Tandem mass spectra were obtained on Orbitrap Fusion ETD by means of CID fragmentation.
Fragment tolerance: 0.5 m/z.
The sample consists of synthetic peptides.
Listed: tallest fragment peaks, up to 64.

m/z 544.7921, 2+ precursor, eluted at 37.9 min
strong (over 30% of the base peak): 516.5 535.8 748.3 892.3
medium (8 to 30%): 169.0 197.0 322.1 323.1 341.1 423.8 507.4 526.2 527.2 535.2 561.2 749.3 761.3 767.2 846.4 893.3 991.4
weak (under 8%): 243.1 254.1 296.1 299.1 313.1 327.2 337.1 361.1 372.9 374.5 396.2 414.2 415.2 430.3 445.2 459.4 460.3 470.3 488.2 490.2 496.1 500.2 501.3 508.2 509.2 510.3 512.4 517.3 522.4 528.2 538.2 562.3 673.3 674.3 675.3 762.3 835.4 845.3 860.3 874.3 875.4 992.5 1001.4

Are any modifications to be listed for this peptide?
The answer is no.

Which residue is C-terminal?
R, arginine.

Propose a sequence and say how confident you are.
PVGSPLSEFR
Match confidence: 0.99

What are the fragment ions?
169.0 is a2; 197.0 is b2; 254.1 is b3; 313.1 is a4; 322.1 is y2; 341.1 is b4; 535.8 is parent-H2O²⁺; 538.2 is y4; 748.3 is y6; 767.2 is b8; 835.4 is y7; 874.3 is y8-H2O; 892.3 is y8; 893.3 is y8 iso1; 991.4 is y9; 992.5 is y9 iso1